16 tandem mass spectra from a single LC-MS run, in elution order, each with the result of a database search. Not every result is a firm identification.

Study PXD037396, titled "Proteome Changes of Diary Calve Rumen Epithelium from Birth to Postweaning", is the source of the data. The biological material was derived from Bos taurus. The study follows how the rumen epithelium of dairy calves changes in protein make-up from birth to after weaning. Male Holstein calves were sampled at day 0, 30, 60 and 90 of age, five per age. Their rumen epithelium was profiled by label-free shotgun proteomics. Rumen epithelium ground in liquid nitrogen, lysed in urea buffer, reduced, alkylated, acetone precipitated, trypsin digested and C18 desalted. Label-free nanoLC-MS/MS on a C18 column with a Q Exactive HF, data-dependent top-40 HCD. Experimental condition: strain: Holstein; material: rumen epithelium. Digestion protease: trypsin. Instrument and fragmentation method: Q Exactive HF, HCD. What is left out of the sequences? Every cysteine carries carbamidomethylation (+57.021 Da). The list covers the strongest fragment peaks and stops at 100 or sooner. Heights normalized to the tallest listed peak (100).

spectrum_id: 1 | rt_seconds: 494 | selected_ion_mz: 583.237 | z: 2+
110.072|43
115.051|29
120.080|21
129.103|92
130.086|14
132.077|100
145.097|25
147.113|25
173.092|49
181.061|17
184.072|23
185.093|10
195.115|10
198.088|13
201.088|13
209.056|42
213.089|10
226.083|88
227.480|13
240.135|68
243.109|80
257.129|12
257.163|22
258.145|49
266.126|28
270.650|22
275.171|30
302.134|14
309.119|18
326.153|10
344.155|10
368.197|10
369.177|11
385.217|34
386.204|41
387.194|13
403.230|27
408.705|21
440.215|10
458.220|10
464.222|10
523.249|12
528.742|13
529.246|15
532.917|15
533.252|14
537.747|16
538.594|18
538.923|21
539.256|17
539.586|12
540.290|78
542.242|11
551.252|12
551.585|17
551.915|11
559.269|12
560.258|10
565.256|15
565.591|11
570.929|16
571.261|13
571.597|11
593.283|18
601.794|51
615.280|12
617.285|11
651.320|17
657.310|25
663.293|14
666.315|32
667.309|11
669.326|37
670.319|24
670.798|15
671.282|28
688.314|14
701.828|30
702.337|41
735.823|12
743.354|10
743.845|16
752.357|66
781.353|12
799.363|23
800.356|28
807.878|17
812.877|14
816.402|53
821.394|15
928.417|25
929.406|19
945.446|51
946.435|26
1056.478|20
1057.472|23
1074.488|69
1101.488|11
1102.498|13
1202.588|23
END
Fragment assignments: no ion series assigned
Candidate: unknown
Neutral mass: 1164.459 Da

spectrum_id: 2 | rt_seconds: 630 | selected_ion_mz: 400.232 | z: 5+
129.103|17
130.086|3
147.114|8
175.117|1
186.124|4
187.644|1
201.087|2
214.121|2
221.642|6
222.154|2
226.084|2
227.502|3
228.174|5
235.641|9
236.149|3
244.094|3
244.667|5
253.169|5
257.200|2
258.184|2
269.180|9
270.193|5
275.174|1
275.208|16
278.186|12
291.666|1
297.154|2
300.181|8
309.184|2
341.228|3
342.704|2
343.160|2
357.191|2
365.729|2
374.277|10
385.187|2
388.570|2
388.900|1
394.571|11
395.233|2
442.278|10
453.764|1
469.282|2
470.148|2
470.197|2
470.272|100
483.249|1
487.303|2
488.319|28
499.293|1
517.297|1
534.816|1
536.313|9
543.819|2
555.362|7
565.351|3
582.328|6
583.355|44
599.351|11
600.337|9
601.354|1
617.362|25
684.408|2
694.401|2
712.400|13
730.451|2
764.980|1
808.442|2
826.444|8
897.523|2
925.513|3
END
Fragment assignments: y1 at 147.114; y2 at 275.174; b3 at 341.228; b4 at 442.278; b4++ at 221.642; b5 at 555.362; b5++ at 278.186; b9++ at 565.351; y1-H2O at 129.103; y1-NH3 at 130.086; b5-H2O++ at 269.180
Candidate: LARTLFLWKIEVHDQK [low]
Neutral mass: 1996.124 Da
Probably co-isolated: LRAEIENVKK (3+, m/z 400.57): b2 at 270.193; y2 at 275.208; y3 at 374.277; b4 at 470.272; y4 at 488.319; b5 at 583.355; y5 at 617.362; b6 at 712.400; y6 at 730.451; b7 at 826.444; b8 at 925.513

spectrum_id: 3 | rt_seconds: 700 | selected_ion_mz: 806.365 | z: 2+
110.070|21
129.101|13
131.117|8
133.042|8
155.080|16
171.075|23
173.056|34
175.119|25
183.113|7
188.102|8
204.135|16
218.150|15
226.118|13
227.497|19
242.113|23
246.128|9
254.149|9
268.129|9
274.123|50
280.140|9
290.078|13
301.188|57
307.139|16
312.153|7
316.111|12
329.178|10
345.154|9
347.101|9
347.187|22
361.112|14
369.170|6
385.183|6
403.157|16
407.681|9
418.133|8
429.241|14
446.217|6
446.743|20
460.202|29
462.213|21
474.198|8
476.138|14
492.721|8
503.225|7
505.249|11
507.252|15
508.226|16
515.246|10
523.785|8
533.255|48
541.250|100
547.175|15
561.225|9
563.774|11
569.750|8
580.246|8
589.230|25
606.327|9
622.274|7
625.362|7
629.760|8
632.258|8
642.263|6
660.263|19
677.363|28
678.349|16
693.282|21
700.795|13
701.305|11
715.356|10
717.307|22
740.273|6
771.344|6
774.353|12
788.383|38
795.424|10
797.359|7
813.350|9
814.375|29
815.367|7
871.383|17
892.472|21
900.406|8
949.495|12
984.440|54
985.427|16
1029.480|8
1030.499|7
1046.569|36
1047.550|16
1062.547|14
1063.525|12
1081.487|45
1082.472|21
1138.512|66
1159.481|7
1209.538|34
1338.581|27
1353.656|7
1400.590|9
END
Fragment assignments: no ion series assigned
Candidate: no reliable match
Neutral mass: 1610.715 Da

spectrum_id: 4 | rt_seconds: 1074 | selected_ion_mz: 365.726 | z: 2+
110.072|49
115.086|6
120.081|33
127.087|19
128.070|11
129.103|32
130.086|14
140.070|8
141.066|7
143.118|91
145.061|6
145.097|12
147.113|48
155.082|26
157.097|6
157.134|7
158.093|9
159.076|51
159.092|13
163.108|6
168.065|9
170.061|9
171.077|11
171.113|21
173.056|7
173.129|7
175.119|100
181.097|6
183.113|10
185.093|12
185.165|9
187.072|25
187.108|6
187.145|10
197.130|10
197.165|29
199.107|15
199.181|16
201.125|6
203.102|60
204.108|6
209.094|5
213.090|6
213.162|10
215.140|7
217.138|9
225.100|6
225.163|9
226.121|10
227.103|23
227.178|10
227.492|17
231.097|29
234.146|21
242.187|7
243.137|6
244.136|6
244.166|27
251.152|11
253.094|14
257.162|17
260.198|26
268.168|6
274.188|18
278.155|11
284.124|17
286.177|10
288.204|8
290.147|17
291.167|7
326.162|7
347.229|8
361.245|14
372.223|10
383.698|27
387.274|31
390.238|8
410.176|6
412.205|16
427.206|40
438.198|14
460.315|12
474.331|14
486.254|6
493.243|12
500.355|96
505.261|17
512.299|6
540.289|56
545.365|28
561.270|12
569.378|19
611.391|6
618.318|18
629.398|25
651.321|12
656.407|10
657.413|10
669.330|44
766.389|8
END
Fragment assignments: y1 at 147.113; y2 at 234.146; y3 at 347.229; y6 at 629.398; b2 at 159.076; y1-H2O at 129.103; y1-NH3 at 130.086; y6-H2O at 611.391; b2-H2O at 141.066
Candidate: TGKPISK [medium]
Neutral mass: 729.437 Da
Probably co-isolated: GLVGPELHDR (3+, m/z 364.87): b2 at 171.113; y1 at 175.119; y2 at 290.147; y3 at 427.206; y4 at 540.289; y5 at 669.330; y6 at 766.389

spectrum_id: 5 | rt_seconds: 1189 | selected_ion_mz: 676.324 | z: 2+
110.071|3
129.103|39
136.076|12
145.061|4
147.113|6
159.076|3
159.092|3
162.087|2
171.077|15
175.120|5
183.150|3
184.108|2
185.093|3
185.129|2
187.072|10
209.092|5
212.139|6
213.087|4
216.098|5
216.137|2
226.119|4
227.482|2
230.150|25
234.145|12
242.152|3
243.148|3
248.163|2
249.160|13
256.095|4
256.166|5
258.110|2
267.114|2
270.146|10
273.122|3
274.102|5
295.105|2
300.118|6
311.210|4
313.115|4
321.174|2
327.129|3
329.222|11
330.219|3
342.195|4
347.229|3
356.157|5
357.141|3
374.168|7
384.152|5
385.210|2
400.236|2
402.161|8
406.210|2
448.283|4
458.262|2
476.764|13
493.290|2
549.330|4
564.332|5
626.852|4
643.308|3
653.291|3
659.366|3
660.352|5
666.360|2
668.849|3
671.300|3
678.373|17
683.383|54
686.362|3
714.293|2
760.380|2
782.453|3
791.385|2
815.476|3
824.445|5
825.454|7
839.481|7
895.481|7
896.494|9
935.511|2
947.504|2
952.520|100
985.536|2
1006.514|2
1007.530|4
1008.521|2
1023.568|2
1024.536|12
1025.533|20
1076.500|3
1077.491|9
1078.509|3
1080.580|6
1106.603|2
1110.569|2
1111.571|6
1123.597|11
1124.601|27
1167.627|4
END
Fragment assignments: no ion series assigned
Candidate: unassigned
Neutral mass: 1350.633 Da
A peptide near this m/z would explain some peaks: TKVEAFQTTISK (2+, m/z 676.88): y1 at 147.113; b2 at 230.150; y2 at 234.145; y3 at 347.229; b4 at 458.262; y7 at 824.445; b9 at 1006.514; y9 at 1024.536; y10 at 1123.597

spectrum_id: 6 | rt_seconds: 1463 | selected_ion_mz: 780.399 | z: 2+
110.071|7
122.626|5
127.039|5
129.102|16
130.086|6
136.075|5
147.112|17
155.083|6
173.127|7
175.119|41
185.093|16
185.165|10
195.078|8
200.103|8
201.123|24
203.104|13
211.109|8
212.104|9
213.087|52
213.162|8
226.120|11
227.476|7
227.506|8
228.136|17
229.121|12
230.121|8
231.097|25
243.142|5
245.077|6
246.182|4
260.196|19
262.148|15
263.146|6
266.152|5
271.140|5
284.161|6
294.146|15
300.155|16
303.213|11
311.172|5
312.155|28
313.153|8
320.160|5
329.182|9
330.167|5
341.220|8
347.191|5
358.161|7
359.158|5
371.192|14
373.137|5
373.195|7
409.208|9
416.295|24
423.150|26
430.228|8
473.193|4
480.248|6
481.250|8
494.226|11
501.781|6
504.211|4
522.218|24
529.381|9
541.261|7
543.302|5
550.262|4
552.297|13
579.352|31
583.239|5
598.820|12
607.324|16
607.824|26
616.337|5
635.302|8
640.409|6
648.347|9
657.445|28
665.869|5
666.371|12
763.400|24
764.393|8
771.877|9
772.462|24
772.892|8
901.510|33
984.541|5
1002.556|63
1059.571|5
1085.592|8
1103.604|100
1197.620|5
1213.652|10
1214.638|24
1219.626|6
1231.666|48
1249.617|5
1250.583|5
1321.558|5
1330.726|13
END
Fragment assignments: no ion series assigned
Candidate: unknown
Neutral mass: 1558.783 Da

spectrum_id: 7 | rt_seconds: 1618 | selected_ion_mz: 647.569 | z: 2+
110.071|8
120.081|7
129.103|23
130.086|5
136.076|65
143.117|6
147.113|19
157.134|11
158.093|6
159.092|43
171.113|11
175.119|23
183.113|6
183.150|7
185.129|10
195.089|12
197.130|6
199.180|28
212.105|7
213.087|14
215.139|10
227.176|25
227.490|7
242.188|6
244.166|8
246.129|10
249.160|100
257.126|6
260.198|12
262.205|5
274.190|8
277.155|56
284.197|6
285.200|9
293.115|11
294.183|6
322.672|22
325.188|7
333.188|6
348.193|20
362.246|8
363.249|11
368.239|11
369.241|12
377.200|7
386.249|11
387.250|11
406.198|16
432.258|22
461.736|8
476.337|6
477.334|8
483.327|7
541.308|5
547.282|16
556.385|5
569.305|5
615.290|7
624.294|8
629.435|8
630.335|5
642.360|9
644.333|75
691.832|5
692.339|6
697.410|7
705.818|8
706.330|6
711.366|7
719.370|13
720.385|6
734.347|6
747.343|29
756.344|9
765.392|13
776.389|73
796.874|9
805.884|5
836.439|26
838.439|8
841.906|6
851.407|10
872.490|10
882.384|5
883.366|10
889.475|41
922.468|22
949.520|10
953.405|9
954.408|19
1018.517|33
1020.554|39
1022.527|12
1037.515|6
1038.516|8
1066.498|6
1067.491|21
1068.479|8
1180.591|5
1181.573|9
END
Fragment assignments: no ion series assigned
Candidate: unknown
Neutral mass: 1293.123 Da

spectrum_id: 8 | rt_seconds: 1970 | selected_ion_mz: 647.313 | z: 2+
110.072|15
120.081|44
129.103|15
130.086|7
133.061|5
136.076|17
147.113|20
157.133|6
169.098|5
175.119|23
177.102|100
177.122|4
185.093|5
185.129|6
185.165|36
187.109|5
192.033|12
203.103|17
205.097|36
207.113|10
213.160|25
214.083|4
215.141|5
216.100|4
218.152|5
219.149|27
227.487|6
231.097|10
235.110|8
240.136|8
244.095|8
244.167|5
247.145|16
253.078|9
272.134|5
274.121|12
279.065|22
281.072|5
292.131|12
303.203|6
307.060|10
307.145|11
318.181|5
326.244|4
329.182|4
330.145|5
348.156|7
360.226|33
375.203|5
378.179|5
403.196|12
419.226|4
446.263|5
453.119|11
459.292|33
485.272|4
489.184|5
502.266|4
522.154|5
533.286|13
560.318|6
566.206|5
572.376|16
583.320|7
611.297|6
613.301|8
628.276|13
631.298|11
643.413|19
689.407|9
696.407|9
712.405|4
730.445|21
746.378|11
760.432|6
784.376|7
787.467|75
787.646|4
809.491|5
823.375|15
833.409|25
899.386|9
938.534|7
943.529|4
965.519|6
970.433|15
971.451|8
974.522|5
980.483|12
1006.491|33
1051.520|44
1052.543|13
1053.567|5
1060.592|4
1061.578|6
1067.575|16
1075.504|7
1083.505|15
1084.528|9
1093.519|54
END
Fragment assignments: no ion series assigned
Candidate: unknown
Neutral mass: 1292.611 Da

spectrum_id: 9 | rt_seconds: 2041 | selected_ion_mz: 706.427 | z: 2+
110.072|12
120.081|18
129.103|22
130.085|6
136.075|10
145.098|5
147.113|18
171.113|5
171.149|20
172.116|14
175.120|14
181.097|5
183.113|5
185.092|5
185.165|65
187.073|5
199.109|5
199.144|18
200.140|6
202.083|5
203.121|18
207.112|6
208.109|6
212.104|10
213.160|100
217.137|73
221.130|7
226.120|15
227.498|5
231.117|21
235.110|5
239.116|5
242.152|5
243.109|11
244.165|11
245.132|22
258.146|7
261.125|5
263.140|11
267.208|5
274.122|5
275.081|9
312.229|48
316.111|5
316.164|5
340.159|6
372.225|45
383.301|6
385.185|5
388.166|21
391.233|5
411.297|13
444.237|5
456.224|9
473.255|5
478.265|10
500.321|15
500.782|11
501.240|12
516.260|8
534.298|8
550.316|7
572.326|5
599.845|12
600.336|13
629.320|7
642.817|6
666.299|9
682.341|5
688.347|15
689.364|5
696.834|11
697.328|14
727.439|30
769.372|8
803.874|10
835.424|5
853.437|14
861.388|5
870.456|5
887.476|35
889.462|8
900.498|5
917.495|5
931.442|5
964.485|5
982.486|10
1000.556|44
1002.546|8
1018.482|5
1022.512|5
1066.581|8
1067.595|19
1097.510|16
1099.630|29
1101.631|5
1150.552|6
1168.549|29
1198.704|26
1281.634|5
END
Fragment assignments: no ion series assigned
Candidate: unidentified
Neutral mass: 1410.839 Da

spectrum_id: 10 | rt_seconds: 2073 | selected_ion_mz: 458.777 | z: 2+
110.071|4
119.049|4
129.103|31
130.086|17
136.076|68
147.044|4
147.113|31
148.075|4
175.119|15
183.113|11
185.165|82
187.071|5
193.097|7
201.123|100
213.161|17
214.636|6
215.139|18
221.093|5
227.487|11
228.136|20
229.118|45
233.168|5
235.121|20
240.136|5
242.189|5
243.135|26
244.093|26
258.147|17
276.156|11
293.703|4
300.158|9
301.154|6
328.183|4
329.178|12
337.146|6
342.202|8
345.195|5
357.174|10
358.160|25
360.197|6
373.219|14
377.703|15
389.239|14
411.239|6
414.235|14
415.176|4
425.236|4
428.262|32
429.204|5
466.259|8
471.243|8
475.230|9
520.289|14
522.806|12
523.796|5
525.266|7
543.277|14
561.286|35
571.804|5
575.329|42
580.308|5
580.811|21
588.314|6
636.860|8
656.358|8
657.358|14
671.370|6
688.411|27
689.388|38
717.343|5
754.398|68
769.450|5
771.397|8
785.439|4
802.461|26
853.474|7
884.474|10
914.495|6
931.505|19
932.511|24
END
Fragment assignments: y1 at 147.113; y2 at 276.156; y3 at 389.239; b2 at 229.118; b3 at 342.202; y1-H2O at 129.103; y1-NH3 at 130.086; y2-H2O at 258.147; y7-H2O at 785.439; a2 at 201.123
Candidate: IDLVSLEK [medium]; ILGKDLEK via the M+1 peak [very low]
The fragments do not clearly separate these candidates.
Neutral mass: 915.539 Da

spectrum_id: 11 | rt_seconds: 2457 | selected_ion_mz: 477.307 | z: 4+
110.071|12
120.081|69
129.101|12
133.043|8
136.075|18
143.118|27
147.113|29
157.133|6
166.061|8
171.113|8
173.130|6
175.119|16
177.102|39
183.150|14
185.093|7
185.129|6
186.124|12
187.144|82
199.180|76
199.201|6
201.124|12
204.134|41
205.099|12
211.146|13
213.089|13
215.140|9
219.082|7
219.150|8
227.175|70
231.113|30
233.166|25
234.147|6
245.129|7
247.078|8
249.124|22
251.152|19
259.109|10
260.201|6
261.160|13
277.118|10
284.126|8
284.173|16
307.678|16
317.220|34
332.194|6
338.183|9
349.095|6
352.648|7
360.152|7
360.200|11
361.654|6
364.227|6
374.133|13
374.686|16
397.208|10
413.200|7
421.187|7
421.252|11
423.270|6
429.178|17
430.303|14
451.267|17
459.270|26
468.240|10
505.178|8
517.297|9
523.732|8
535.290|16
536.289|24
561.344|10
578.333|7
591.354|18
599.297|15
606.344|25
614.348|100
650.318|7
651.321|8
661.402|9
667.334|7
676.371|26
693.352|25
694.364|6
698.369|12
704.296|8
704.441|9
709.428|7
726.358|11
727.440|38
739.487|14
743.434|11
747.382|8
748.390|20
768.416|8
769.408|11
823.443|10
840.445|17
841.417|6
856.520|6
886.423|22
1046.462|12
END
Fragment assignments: no ion series assigned
Candidate: unassigned
Neutral mass: 1905.199 Da

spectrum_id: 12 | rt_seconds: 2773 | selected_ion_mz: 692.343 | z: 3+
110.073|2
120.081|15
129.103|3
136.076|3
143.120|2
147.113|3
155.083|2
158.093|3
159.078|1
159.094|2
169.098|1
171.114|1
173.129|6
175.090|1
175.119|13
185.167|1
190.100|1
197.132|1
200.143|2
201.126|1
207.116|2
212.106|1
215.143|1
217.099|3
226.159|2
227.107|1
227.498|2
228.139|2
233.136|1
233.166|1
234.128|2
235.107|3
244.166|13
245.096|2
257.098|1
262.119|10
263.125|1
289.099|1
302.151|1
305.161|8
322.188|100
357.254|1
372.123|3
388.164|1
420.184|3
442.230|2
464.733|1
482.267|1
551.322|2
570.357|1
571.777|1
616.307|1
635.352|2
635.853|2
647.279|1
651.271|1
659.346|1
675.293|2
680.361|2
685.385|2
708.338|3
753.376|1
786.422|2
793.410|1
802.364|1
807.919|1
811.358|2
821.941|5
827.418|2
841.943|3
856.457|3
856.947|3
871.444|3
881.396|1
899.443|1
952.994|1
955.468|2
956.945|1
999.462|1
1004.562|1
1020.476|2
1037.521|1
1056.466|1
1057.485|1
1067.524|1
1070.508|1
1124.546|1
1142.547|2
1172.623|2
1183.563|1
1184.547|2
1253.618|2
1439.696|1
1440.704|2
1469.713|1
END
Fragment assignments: no ion series assigned
Candidate: no confident match
Neutral mass: 2074.007 Da

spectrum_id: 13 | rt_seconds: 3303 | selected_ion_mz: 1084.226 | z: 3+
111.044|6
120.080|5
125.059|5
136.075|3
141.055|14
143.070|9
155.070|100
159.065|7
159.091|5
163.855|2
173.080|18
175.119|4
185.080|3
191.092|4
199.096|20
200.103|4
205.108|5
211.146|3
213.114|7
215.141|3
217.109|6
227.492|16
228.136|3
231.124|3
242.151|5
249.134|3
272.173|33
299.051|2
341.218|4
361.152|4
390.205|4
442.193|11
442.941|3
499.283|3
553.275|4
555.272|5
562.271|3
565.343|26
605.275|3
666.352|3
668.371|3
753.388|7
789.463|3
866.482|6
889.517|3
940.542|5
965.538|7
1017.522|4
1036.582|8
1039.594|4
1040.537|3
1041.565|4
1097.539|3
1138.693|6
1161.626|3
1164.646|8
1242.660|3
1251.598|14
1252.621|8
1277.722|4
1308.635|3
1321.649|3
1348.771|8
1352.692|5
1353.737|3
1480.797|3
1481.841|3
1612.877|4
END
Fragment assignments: y1 at 175.119; y2 at 272.173; y5 at 565.343; y9 at 1040.537; y11 at 1251.598; b5 at 499.283; b9 at 940.542; b10 at 1039.594; b11 at 1138.693; y19-H2O++ at 1097.539
Candidate: LGQSLVTQLVVILCDCVTPNDCSLPPVPR [medium]
Neutral mass: 3249.656 Da

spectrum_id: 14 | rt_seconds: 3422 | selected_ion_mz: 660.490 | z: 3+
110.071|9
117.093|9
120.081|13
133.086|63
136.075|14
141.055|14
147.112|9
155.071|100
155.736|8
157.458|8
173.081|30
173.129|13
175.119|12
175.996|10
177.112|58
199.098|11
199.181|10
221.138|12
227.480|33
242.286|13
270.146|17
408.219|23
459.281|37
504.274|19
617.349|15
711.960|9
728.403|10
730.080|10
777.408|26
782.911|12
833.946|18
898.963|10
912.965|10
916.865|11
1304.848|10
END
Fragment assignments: no ion series assigned
Candidate: unknown
Neutral mass: 1978.448 Da

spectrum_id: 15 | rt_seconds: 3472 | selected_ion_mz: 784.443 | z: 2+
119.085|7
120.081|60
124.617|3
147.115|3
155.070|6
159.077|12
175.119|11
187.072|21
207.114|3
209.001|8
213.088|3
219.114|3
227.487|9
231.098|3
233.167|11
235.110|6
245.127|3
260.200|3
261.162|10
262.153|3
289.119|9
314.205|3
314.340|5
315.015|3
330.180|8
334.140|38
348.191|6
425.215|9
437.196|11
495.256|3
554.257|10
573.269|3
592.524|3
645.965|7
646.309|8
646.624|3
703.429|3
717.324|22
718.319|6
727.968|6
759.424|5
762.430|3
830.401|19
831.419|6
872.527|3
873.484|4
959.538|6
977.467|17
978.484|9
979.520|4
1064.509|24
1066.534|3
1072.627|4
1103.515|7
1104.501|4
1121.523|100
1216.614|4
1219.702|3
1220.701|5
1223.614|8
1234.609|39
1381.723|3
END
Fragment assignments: no ion series assigned
Candidate: unidentified
Neutral mass: 1566.871 Da
A peptide near this m/z would explain some peaks: DAFLGSFLYEYSR (2+, m/z 784.37): y1 at 175.119; b2 at 187.072; y2 at 262.153; b3 at 334.140; y3 at 425.215; y4 at 554.257; y5 at 717.324; y6 at 830.401; y7 at 977.467; y8 at 1064.509; y9 at 1121.523; y10 at 1234.609

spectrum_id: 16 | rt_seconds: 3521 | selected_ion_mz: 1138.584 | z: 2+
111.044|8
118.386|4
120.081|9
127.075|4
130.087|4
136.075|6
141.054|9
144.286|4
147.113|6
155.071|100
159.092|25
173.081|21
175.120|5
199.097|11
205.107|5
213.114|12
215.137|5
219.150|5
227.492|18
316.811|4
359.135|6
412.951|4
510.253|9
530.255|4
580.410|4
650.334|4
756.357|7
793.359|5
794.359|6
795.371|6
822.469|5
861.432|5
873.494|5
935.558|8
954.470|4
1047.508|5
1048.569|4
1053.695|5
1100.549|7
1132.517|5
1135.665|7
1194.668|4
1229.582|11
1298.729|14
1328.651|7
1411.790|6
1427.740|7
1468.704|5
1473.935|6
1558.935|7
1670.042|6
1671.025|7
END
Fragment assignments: no ion series assigned
Candidate: no peptide assigned
Neutral mass: 2275.153 Da